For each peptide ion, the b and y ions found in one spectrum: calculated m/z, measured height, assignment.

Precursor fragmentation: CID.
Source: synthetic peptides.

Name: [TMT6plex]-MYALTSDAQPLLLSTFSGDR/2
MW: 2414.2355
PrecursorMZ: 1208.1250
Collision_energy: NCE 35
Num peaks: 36
361.211 101 b1
434.199 20 y4
524.274 313 b2
554.803 20 y10^2
581.268 50 y5
595.311 394 b3
603.330 10 y11^2
682.315 81 y6
702.878 10 y13^2
708.395 434 b4
769.348 282 y7
803.907 20 y15^2
809.443 272 b5
854.431 10 y16^2
882.432 272 y8
896.475 91 b6
910.973 20 y17^2
946.492 20 y18^2
995.516 182 y9
1011.502 999 b7
1028.023 20 y19^2
1082.539 333 b8
1108.600 91 y10
1210.598 151 b9
1307.650 30 b10
1333.711 182 y12
1404.748 838 y13
1420.734 111 b11
1519.775 202 y14
1533.818 172 b12
1606.807 282 y15
1646.902 101 b13
1707.855 303 y16
1733.935 40 b14
1820.939 141 y17
1891.976 121 y18

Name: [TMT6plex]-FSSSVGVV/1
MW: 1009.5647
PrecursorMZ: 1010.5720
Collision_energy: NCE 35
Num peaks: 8
377.239 60 b1
464.271 70 b2
551.303 120 b3
634.341 10 y7
638.335 370 b4
737.403 500 b5
794.425 609 b6
893.493 999 b7

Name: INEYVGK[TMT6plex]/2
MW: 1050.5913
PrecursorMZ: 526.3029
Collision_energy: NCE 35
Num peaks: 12
228.134 110 b2
357.177 140 b3
376.276 130 y1
412.739 60 y5^2
433.297 999 y2
469.761 70 y6^2
520.240 30 b4
532.366 410 y3
619.309 330 b5
676.330 40 b6
695.429 200 y4
824.472 110 y5

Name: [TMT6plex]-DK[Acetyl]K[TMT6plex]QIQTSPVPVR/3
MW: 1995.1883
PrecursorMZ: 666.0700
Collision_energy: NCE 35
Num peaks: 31
284.184 10 y5^2
345.197 220 b1
371.240 150 y3
436.784 110 b3^2
442.253 20 y8^2
470.309 20 y4
498.795 10 y9^2
500.813 529 b4^2
515.303 80 b2
557.355 589 b5^2
562.825 10 y10^2
567.361 330 y5
621.385 829 b6^2
654.393 340 y6
671.908 70 b7^2
715.424 609 b8^2
741.454 160 y11^2
755.441 500 y7
763.951 110 b9^2
813.485 999 b10^2
826.506 749 y12^2
862.011 50 b11^2
872.561 30 b3
883.500 500 y8
911.546 649 b12^2
996.584 110 y9
1000.619 40 b4
1113.703 30 b5
1124.642 40 y10
1241.762 20 b6
1429.842 10 b8

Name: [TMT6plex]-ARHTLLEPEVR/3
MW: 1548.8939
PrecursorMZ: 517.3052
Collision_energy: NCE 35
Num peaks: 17
175.119 60 y1
274.187 390 y2
301.207 10 b1
404.753 40 b5^2
457.308 30 b2
461.295 50 b6^2
500.283 120 y4
525.817 160 b7^2
547.304 20 y9^2
574.343 40 b8^2
625.354 110 y10^2
638.864 999 b9^2
688.398 140 b10^2
695.415 110 b4
742.409 20 y6
855.493 10 y7
1050.626 20 b7